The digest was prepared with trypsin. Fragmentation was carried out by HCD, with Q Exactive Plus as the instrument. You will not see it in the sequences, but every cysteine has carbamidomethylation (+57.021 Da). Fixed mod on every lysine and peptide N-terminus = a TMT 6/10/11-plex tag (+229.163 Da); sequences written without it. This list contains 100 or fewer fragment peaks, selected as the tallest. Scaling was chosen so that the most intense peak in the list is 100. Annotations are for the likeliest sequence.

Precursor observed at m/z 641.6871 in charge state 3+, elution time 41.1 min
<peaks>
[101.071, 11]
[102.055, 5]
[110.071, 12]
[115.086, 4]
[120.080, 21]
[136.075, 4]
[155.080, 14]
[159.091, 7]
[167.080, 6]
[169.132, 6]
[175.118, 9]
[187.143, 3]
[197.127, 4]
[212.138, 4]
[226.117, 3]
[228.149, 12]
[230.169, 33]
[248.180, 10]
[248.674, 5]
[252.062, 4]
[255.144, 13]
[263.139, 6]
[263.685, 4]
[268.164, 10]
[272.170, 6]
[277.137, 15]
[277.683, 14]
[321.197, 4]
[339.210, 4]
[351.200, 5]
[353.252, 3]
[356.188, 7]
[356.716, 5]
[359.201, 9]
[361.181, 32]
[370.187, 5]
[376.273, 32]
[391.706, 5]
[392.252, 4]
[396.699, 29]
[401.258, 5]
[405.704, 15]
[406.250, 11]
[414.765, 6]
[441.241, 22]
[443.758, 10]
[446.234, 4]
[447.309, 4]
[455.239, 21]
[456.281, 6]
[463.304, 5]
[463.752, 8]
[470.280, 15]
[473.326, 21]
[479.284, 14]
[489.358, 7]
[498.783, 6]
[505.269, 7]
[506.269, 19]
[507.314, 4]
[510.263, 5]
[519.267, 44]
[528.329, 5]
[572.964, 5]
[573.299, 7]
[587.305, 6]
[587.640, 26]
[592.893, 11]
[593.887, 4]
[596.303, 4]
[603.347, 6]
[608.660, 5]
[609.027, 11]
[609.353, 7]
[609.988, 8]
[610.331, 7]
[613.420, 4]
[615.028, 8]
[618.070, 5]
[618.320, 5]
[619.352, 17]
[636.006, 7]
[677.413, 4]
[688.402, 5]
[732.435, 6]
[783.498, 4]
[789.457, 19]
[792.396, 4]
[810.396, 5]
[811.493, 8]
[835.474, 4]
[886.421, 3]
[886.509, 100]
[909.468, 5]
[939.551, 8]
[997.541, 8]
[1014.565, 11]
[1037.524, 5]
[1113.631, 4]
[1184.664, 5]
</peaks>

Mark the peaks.
175.118  y_1 +R
272.170  y_2 +P
359.201  y_3 +S
506.269  y_4 +F
619.352  y_5 +L
732.435  y_6 +L
789.457  y_7 +G
886.509  y_8 +P
443.758  y_8^2+
1014.565  y_9 +Q
1113.631  y_10 +V
1184.664  y_11 +A
277.137  b_2^2+ +RS(+79.97)
370.187  b_4^2+ +VS
810.396  b_5 +A
405.704  b_5^2+
909.468  b_6 +V
455.239  b_6^2+
1037.524  b_7 +Q
519.267  b_7^2+
596.303  b_9^2+ +PG
255.144  y_2-NH3
997.541  y_9-NH3
498.783  y_9-H2O^2+
228.149  b_2-H3PO4^2+
277.683  b_3-H3PO4^2+
321.197  b_4-H3PO4^2+
361.181  b_4-H2O^2+
792.396  b_5-H2O
356.716  b_5-H3PO4^2+
396.699  b_5-H2O^2+
811.493  b_6-H3PO4
406.250  b_6-H3PO4^2+
446.234  b_6-H2O^2+
939.551  b_7-H3PO4
470.280  b_7-H3PO4^2+
510.263  b_7-H2O^2+
609.027  p-H3PO4^3+
636.006  p-NH3^3+
155.080  internal PG
226.117  internal QP
268.164  internal PGL
101.071  imm. Q
120.080  imm. F
230.169  intact tag

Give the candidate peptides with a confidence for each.
RS(+79.97)VSAVQPGLLFSPR (confidence 99%)

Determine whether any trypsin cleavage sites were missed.
The peptide has 1, after R1.

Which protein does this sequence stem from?
Nuclear pore complex protein Nup133 (nup133, F1QNV4), residues 22 to 36.

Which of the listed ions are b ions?
b2, b4, b5, b6, b7 and b9.